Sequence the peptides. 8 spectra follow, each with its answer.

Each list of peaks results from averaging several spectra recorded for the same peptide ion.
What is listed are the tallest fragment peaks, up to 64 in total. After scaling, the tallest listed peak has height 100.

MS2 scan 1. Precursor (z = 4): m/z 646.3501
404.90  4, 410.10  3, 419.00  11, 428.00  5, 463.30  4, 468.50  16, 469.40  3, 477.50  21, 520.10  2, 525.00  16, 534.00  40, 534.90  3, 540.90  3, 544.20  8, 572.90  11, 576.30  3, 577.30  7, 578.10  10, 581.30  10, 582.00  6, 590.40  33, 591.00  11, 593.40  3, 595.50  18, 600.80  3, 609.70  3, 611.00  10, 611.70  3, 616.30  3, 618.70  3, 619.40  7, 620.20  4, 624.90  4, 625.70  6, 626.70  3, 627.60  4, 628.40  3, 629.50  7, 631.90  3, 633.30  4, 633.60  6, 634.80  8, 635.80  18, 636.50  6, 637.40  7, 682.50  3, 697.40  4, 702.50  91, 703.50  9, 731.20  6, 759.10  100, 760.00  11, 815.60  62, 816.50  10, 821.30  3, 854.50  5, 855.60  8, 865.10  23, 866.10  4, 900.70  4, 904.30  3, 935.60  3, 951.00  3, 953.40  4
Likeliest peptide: RLVGQGATAVLLDVPNSEGETEAKK
Assignment confidence: very likely
PTMs: none | Monoisotopic mass: 2581.3711 Da | Explained intensity: 59% | Cleavages seen: 7 of 24
Peak assignments:
404.90  4 = unknown, 410.10  3 = unknown, 419.00  11 = unknown, 428.00  5 = unknown, 463.30  4 = unknown, 468.50  16 = unknown, 469.40  3 = unknown, 477.50  21 = b10++, 520.10  2 = unknown, 525.00  16 = unknown, 534.00  40 = b11++, 534.90  3 = unknown, 540.90  3 = unknown, 544.20  8 = unknown, 572.90  11 = unknown, 576.30  3 = y5, 577.30  7 = unknown, 578.10  10 = unknown, 581.30  10 = b12-H2O++, 582.00  6 = unknown, 590.40  33 = b12++, 591.00  11 = unknown, 593.40  3 = unknown, 595.50  18 = y11++, 600.80  3 = unknown, 609.70  3 = unknown, 611.00  10 = unknown, 611.70  3 = unknown, 616.30  3 = unknown, 618.70  3 = unknown, 619.40  7 = unknown, 620.20  4 = unknown, 624.90  4 = unknown, 625.70  6 = unknown, 626.70  3 = unknown, 627.60  4 = unknown, 628.40  3 = unknown, 629.50  7 = unknown, 631.90  3 = unknown, 633.30  4 = unknown, 633.60  6 = unknown, 634.80  8 = unknown, 635.80  18 = y12-H2O++, 636.50  6 = unknown, 637.40  7 = unknown, 682.50  3 = b7, 697.40  4 = unknown, 702.50  91 = y13++, 703.50  9 = unknown, 731.20  6 = unknown, 759.10  100 = y14++, 760.00  11 = unknown, 815.60  62 = y15++, 816.50  10 = unknown, 821.30  3 = unknown, 854.50  5 = b9, 855.60  8 = unknown, 865.10  23 = y16++, 866.10  4 = unknown, 900.70  4 = unknown, 904.30  3 = unknown, 935.60  3 = unknown, 951.00  3 = unknown, 953.40  4 = unknown

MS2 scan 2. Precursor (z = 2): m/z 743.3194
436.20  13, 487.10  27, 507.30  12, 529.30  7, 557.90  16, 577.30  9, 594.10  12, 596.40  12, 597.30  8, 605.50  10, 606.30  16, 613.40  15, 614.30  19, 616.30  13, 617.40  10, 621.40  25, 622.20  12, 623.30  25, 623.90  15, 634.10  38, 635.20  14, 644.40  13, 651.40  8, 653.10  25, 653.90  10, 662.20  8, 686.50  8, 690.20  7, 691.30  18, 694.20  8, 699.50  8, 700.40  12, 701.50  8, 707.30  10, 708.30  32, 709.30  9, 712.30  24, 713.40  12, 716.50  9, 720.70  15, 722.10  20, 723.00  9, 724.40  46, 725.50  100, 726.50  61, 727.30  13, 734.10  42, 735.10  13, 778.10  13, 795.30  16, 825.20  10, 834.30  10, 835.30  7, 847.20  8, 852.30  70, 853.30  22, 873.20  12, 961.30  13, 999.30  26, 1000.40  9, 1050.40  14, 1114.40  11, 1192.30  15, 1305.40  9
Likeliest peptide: Q[Gln->pyro-Glu]FLDFGSSNAC[Carbamidomethyl]EK
Assignment confidence: near certain
PTMs: cyclisation to pyroglutamate on Q1 and carbamidomethylation on C11 | Monoisotopic mass: 1484.6242 Da | Explained intensity: 41% | Cleavages seen: 8 of 12
Peak assignments:
436.20  13 = y3, 487.10  27 = b4, 507.30  12 = y4, 529.30  7 = unknown, 557.90  16 = y10++, 577.30  9 = unknown, 594.10  12 = unknown, 596.40  12 = unknown, 597.30  8 = unknown, 605.50  10 = unknown, 606.30  16 = a5, 613.40  15 = unknown, 614.30  19 = y11++, 616.30  13 = b5-H2O, 617.40  10 = unknown, 621.40  25 = unknown, 622.20  12 = unknown, 623.30  25 = unknown, 623.90  15 = unknown, 634.10  38 = b5, 635.20  14 = b5 isotope, 644.40  13 = unknown, 651.40  8 = unknown, 653.10  25 = unknown, 653.90  10 = unknown, 662.20  8 = unknown, 686.50  8 = unknown, 690.20  7 = y6-H2O, 691.30  18 = b6, 694.20  8 = unknown, 699.50  8 = unknown, 700.40  12 = unknown, 701.50  8 = unknown, 707.30  10 = unknown, 708.30  32 = y6, 709.30  9 = y6 isotope, 712.30  24 = unknown, 713.40  12 = unknown, 716.50  9 = unknown, 720.70  15 = unknown, 722.10  20 = unknown, 723.00  9 = unknown, 724.40  46 = unknown, 725.50  100 = unknown, 726.50  61 = unknown, 727.30  13 = unknown, 734.10  42 = parent-H2O++, 735.10  13 = unknown, 778.10  13 = unknown, 795.30  16 = y7, 825.20  10 = unknown, 834.30  10 = y8-H2O, 835.30  7 = unknown, 847.20  8 = unknown, 852.30  70 = y8, 853.30  22 = y8 isotope, 873.20  12 = unknown, 961.30  13 = b9-H2O, 999.30  26 = y9, 1000.40  9 = y9 isotope, 1050.40  14 = b10, 1114.40  11 = y10, 1192.30  15 = unknown, 1305.40  9 = unknown

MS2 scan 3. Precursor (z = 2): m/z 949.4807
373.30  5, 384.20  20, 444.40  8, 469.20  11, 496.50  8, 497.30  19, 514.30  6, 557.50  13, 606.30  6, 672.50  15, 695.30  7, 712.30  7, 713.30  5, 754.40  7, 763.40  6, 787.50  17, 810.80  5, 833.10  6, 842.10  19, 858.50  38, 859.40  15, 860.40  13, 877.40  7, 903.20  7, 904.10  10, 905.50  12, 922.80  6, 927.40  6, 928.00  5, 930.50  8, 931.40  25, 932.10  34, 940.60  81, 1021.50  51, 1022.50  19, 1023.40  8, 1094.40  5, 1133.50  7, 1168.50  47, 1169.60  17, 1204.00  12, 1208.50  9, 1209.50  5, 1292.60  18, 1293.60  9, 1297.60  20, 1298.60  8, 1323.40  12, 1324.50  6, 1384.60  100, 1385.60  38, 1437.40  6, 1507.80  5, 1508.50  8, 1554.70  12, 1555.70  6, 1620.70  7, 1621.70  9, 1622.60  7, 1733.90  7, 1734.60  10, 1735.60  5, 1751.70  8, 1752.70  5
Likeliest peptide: QSQGISEFYADDIALLK
Assignment confidence: near certain
PTMs: none | Monoisotopic mass: 1896.9469 Da | Explained intensity: 68% | Cleavages seen: 13 of 16
Peak assignments:
373.30  5 = y3, 384.20  20 = b4-NH3, 444.40  8 = y4, 469.20  11 = unknown, 496.50  8 = unknown, 497.30  19 = b5-NH3, 514.30  6 = b5, 557.50  13 = y5, 606.30  6 = unknown, 672.50  15 = y6, 695.30  7 = unknown, 712.30  7 = b7-H2O, 713.30  5 = unknown, 754.40  7 = unknown, 763.40  6 = unknown, 787.50  17 = y7, 810.80  5 = unknown, 833.10  6 = unknown, 842.10  19 = y15++, 858.50  38 = y8, 859.40  15 = unknown, 860.40  13 = unknown, 877.40  7 = b8, 903.20  7 = unknown, 904.10  10 = unknown, 905.50  12 = unknown, 922.80  6 = unknown, 927.40  6 = unknown, 928.00  5 = unknown, 930.50  8 = unknown, 931.40  25 = unknown, 932.10  34 = unknown, 940.60  81 = parent-H2O++, 1021.50  51 = y9, 1022.50  19 = unknown, 1023.40  8 = unknown, 1094.40  5 = b10-NH3, 1133.50  7 = unknown, 1168.50  47 = y10, 1169.60  17 = y10 isotope, 1204.00  12 = unknown, 1208.50  9 = b11-H2O, 1209.50  5 = unknown, 1292.60  18 = unknown, 1293.60  9 = unknown, 1297.60  20 = y11, 1298.60  8 = y11 isotope, 1323.40  12 = b12-H2O, 1324.50  6 = unknown, 1384.60  100 = y12, 1385.60  38 = y12 isotope, 1437.40  6 = b13-NH3, 1507.80  5 = b14-H2O, 1508.50  8 = b14-NH3, 1554.70  12 = y14, 1555.70  6 = y14 isotope, 1620.70  7 = b15-H2O, 1621.70  9 = b15-NH3, 1622.60  7 = b15-NH3 isotope, 1733.90  7 = b16-H2O, 1734.60  10 = unknown, 1735.60  5 = unknown, 1751.70  8 = b16, 1752.70  5 = b16 isotope

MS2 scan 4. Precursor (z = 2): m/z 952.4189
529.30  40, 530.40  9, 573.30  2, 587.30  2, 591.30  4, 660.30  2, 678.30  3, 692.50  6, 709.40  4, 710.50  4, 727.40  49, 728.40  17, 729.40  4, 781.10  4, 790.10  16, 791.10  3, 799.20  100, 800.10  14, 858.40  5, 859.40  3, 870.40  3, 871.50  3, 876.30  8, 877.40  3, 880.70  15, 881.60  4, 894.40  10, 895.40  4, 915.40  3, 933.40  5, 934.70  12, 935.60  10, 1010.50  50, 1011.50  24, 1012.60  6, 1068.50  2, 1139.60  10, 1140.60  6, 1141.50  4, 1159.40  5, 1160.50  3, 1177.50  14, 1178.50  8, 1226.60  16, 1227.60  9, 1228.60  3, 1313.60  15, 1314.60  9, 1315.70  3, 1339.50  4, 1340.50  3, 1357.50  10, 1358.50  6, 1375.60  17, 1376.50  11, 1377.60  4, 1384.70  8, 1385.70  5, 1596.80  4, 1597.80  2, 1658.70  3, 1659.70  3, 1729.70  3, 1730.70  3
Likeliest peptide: SGYPDASSEGPEPTPGEAR
Assignment confidence: near certain
PTMs: none | Monoisotopic mass: 1902.8232 Da | Explained intensity: 82% | Cleavages seen: 11 of 18
Peak assignments:
529.30  40 = y5, 530.40  9 = y5 isotope, 573.30  2 = b6-H2O, 587.30  2 = unknown, 591.30  4 = b6, 660.30  2 = b7-H2O, 678.30  3 = b7, 692.50  6 = unknown, 709.40  4 = y7-H2O, 710.50  4 = unknown, 727.40  49 = y7, 728.40  17 = y7 isotope, 729.40  4 = unknown, 781.10  4 = unknown, 790.10  16 = y16-H2O++, 791.10  3 = unknown, 799.20  100 = y16++, 800.10  14 = unknown, 858.40  5 = unknown, 859.40  3 = unknown, 870.40  3 = unknown, 871.50  3 = unknown, 876.30  8 = b9-H2O, 877.40  3 = unknown, 880.70  15 = y17++, 881.60  4 = unknown, 894.40  10 = b9, 895.40  4 = b9 isotope, 915.40  3 = unknown, 933.40  5 = b10-H2O, 934.70  12 = unknown, 935.60  10 = unknown, 1010.50  50 = y10, 1011.50  24 = y10 isotope, 1012.60  6 = unknown, 1068.50  2 = unknown, 1139.60  10 = y11, 1140.60  6 = y11 isotope, 1141.50  4 = unknown, 1159.40  5 = b12-H2O, 1160.50  3 = unknown, 1177.50  14 = b12, 1178.50  8 = b12 isotope, 1226.60  16 = y12, 1227.60  9 = y12 isotope, 1228.60  3 = unknown, 1313.60  15 = y13, 1314.60  9 = y13 isotope, 1315.70  3 = unknown, 1339.50  4 = unknown, 1340.50  3 = unknown, 1357.50  10 = b14-H2O, 1358.50  6 = b14-H2O isotope, 1375.60  17 = b14, 1376.50  11 = b14 isotope, 1377.60  4 = unknown, 1384.70  8 = y14, 1385.70  5 = y14 isotope, 1596.80  4 = y16, 1597.80  2 = y16 isotope, 1658.70  3 = b17, 1659.70  3 = b17 isotope, 1729.70  3 = b18, 1730.70  3 = b18 isotope

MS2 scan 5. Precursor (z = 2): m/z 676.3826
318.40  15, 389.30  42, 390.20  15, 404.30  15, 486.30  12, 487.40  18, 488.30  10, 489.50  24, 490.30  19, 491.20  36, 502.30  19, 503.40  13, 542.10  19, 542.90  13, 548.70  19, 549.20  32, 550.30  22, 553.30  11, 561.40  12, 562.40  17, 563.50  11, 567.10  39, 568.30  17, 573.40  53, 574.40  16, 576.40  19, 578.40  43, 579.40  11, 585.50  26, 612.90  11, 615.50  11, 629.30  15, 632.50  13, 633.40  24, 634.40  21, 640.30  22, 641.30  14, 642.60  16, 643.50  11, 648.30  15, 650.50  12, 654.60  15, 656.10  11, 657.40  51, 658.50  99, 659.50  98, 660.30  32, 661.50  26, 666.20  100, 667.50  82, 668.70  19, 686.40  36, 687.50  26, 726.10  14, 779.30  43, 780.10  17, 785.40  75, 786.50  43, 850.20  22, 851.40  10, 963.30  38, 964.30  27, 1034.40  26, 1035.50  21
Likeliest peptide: Q[Gln->pyro-Glu]ASPSIVIALAGNK
Assignment confidence: near certain
PTMs: cyclisation to pyroglutamate on Q1 | Monoisotopic mass: 1350.7507 Da | Explained intensity: 44% | Cleavages seen: 7 of 13
Peak assignments:
318.40  15 = unknown, 389.30  42 = y4, 390.20  15 = y4 isotope, 404.30  15 = unknown, 486.30  12 = unknown, 487.40  18 = unknown, 488.30  10 = unknown, 489.50  24 = unknown, 490.30  19 = unknown, 491.20  36 = unknown, 502.30  19 = y5, 503.40  13 = unknown, 542.10  19 = unknown, 542.90  13 = unknown, 548.70  19 = unknown, 549.20  32 = b6-H2O, 550.30  22 = unknown, 553.30  11 = unknown, 561.40  12 = unknown, 562.40  17 = unknown, 563.50  11 = unknown, 567.10  39 = b6, 568.30  17 = unknown, 573.40  53 = y6, 574.40  16 = y6 isotope, 576.40  19 = unknown, 578.40  43 = unknown, 579.40  11 = unknown, 585.50  26 = y12++, 612.90  11 = unknown, 615.50  11 = unknown, 629.30  15 = unknown, 632.50  13 = unknown, 633.40  24 = unknown, 634.40  21 = unknown, 640.30  22 = unknown, 641.30  14 = unknown, 642.60  16 = unknown, 643.50  11 = unknown, 648.30  15 = b7-H2O, 650.50  12 = unknown, 654.60  15 = unknown, 656.10  11 = unknown, 657.40  51 = unknown, 658.50  99 = unknown, 659.50  98 = unknown, 660.30  32 = unknown, 661.50  26 = unknown, 666.20  100 = b7, 667.50  82 = parent-H2O++, 668.70  19 = unknown, 686.40  36 = y7, 687.50  26 = unknown, 726.10  14 = unknown, 779.30  43 = b8, 780.10  17 = unknown, 785.40  75 = y8, 786.50  43 = y8 isotope, 850.20  22 = b9, 851.40  10 = unknown, 963.30  38 = b10, 964.30  27 = b10 isotope, 1034.40  26 = b11, 1035.50  21 = b11 isotope

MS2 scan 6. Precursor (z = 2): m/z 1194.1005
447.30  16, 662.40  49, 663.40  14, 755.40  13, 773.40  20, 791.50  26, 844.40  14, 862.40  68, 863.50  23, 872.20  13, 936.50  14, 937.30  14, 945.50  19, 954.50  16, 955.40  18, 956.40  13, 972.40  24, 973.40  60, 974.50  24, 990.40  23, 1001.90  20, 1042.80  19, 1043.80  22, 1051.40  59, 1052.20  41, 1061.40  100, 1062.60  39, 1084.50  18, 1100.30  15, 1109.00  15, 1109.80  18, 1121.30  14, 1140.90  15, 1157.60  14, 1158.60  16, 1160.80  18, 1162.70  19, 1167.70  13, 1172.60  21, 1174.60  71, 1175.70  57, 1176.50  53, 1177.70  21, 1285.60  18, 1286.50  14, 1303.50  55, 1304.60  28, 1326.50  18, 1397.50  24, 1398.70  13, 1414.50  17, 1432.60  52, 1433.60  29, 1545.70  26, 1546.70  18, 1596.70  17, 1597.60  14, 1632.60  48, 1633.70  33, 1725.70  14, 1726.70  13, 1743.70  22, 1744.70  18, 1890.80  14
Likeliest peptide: VADVLEQSLEELAQAESKDQGK
Assignment confidence: near certain
PTMs: none | Monoisotopic mass: 2386.1864 Da | Explained intensity: 77% | Cleavages seen: 15 of 21
Peak assignments:
447.30  16 = y4, 662.40  49 = y6, 663.40  14 = y6 isotope, 755.40  13 = b7, 773.40  20 = y14++ or y7-H2O, 791.50  26 = y7, 844.40  14 = y8-H2O, 862.40  68 = y8, 863.50  23 = y8 isotope, 872.20  13 = unknown, 936.50  14 = unknown, 937.30  14 = b9-H2O, 945.50  19 = y17++, 954.50  16 = unknown, 955.40  18 = b9, 956.40  13 = b9 isotope, 972.40  24 = y9-H2O, 973.40  60 = y9-NH3, 974.50  24 = y9-NH3 isotope, 990.40  23 = y9, 1001.90  20 = y18++, 1042.80  19 = unknown, 1043.80  22 = unknown, 1051.40  59 = y19++, 1052.20  41 = unknown, 1061.40  100 = y10, 1062.60  39 = y10 isotope, 1084.50  18 = b10, 1100.30  15 = unknown, 1109.00  15 = y20++, 1109.80  18 = unknown, 1121.30  14 = unknown, 1140.90  15 = unknown, 1157.60  14 = y11-NH3, 1158.60  16 = unknown, 1160.80  18 = unknown, 1162.70  19 = unknown, 1167.70  13 = unknown, 1172.60  21 = unknown, 1174.60  71 = y11, 1175.70  57 = y11 isotope, 1176.50  53 = unknown, 1177.70  21 = unknown, 1285.60  18 = y12-H2O, 1286.50  14 = y12-H2O isotope, 1303.50  55 = y12, 1304.60  28 = y12 isotope, 1326.50  18 = b12, 1397.50  24 = b13, 1398.70  13 = b13 isotope, 1414.50  17 = unknown, 1432.60  52 = y13, 1433.60  29 = y13 isotope, 1545.70  26 = y14, 1546.70  18 = y14 isotope, 1596.70  17 = b15, 1597.60  14 = b15 isotope, 1632.60  48 = y15, 1633.70  33 = y15 isotope, 1725.70  14 = b16, 1726.70  13 = b16 isotope, 1743.70  22 = y16-NH3, 1744.70  18 = y16-NH3 isotope, 1890.80  14 = unknown

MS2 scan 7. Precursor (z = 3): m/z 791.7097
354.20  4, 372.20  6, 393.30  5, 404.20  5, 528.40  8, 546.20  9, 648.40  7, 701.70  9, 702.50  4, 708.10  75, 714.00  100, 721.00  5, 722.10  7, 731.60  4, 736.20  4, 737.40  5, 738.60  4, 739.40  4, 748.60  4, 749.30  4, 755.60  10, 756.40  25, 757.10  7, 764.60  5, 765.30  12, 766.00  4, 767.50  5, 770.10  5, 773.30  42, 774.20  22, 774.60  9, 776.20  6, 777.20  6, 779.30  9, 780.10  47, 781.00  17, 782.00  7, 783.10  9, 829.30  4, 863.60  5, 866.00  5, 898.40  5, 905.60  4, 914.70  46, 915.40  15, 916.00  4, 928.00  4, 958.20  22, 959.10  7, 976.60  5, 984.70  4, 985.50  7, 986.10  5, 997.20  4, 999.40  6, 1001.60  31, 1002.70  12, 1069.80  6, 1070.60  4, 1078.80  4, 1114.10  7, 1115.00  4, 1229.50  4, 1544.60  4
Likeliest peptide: YAHSSPWPAFTETIHEDSVAK
Assignment confidence: near certain
PTMs: none | Monoisotopic mass: 2372.1073 Da | Explained intensity: 43% | Cleavages seen: 13 of 20
Peak assignments:
354.20  4 = b3-H2O, 372.20  6 = b3, 393.30  5 = y7++, 404.20  5 = y4, 528.40  8 = unknown, 546.20  9 = b5, 648.40  7 = y6, 701.70  9 = unknown, 702.50  4 = unknown, 708.10  75 = unknown, 714.00  100 = y19+++, 721.00  5 = unknown, 722.10  7 = unknown, 731.60  4 = unknown, 736.20  4 = unknown, 737.40  5 = unknown, 738.60  4 = unknown, 739.40  4 = unknown, 748.60  4 = unknown, 749.30  4 = unknown, 755.60  10 = unknown, 756.40  25 = unknown, 757.10  7 = unknown, 764.60  5 = unknown, 765.30  12 = unknown, 766.00  4 = unknown, 767.50  5 = unknown, 770.10  5 = unknown, 773.30  42 = y14++, 774.20  22 = unknown, 774.60  9 = unknown, 776.20  6 = unknown, 777.20  6 = unknown, 779.30  9 = unknown, 780.10  47 = unknown, 781.00  17 = unknown, 782.00  7 = unknown, 783.10  9 = unknown, 829.30  4 = b7, 863.60  5 = b15++, 866.00  5 = y15++, 898.40  5 = unknown, 905.60  4 = unknown, 914.70  46 = y16++, 915.40  15 = unknown, 916.00  4 = unknown, 928.00  4 = b16++, 958.20  22 = y17++, 959.10  7 = unknown, 976.60  5 = unknown, 984.70  4 = unknown, 985.50  7 = b17++, 986.10  5 = unknown, 997.20  4 = unknown, 999.40  6 = y9, 1001.60  31 = y18++, 1002.70  12 = unknown, 1069.80  6 = unknown, 1070.60  4 = unknown, 1078.80  4 = unknown, 1114.10  7 = b20++, 1115.00  4 = unknown, 1229.50  4 = y11, 1544.60  4 = unknown

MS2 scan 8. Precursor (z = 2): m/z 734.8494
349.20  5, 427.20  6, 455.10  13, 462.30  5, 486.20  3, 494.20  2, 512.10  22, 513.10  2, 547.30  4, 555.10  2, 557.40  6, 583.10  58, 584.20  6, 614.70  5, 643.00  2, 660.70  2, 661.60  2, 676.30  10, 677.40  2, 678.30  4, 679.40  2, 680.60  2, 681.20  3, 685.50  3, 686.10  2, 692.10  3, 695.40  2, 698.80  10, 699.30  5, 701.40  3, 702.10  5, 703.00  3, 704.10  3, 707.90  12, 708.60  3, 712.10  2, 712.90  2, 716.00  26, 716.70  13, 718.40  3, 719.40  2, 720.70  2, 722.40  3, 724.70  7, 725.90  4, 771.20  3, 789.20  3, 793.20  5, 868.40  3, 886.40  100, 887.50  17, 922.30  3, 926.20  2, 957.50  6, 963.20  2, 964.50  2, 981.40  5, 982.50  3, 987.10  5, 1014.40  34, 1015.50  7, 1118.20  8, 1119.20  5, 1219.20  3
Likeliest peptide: Q[Gln->pyro-Glu]EDVGAPLEQSGQK
Assignment confidence: near certain
PTMs: cyclisation to pyroglutamate on Q1 | Monoisotopic mass: 1467.6842 Da | Explained intensity: 61% | Cleavages seen: 6 of 13
Peak assignments:
349.20  5 = unknown, 427.20  6 = a4, 455.10  13 = b4, 462.30  5 = unknown, 486.20  3 = unknown, 494.20  2 = b5-H2O, 512.10  22 = b5, 513.10  2 = b5 isotope, 547.30  4 = y5, 555.10  2 = a6, 557.40  6 = unknown, 583.10  58 = b6, 584.20  6 = b6 isotope, 614.70  5 = y12++, 643.00  2 = unknown, 660.70  2 = unknown, 661.60  2 = unknown, 676.30  10 = y6, 677.40  2 = y6 isotope, 678.30  4 = unknown, 679.40  2 = unknown, 680.60  2 = unknown, 681.20  3 = unknown, 685.50  3 = unknown, 686.10  2 = unknown, 692.10  3 = unknown, 695.40  2 = unknown, 698.80  10 = unknown, 699.30  5 = unknown, 701.40  3 = unknown, 702.10  5 = unknown, 703.00  3 = unknown, 704.10  3 = unknown, 707.90  12 = unknown, 708.60  3 = unknown, 712.10  2 = unknown, 712.90  2 = unknown, 716.00  26 = unknown, 716.70  13 = unknown, 718.40  3 = unknown, 719.40  2 = unknown, 720.70  2 = unknown, 722.40  3 = unknown, 724.70  7 = unknown, 725.90  4 = unknown, 771.20  3 = unknown, 789.20  3 = unknown, 793.20  5 = b8, 868.40  3 = y8-H2O, 886.40  100 = y8, 887.50  17 = y8 isotope, 922.30  3 = b9, 926.20  2 = unknown, 957.50  6 = y9, 963.20  2 = unknown, 964.50  2 = unknown, 981.40  5 = unknown, 982.50  3 = unknown, 987.10  5 = unknown, 1014.40  34 = y10, 1015.50  7 = y10 isotope, 1118.20  8 = unknown, 1119.20  5 = unknown, 1219.20  3 = unknown

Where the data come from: Species: Rattus norvegicus. Fragmentation was done with CID. MS2 resolution: low (0.5 m/z tolerance).